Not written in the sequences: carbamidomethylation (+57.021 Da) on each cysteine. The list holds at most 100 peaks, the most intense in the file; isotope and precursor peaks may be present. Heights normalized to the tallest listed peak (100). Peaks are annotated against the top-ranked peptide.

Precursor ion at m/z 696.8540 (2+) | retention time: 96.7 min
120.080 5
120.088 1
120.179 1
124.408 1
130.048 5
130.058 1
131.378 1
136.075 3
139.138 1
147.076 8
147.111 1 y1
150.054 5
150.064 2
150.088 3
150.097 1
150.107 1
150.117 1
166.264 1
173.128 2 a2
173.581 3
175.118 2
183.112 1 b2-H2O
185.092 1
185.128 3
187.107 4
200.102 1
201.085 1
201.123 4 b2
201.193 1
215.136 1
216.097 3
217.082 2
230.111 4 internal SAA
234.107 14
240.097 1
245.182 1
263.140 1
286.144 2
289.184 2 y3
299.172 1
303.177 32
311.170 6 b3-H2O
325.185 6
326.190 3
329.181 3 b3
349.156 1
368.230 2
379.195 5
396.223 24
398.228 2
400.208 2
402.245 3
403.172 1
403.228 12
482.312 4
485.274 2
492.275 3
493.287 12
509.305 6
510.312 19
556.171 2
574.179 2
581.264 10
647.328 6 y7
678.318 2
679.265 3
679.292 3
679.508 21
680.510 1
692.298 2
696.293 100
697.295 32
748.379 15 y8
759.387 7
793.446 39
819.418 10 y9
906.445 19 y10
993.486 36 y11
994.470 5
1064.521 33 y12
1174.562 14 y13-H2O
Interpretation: VTQASSATSAAEAAK
Assignment confidence: confident
Next best: n/a
PTMs: none | Molecular formula: C56H97N17O24 | Mass error: +3.0 ppm | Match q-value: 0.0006 | Source protein: ABC transporter substrate-binding protein (APY09_03500, A0A0V8RZI8) | Location: 468-482 | Organism: Schaalia odontolytica | Observed mass: 1391.693 Da | Peptide ends: one end was not made by the enzyme

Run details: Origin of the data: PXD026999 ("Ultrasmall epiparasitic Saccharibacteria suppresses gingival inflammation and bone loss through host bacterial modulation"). The biological material was derived from Schaalia odontolytica. The proteins had been digested by trypsin. Spectra were acquired on Orbitrap Fusion.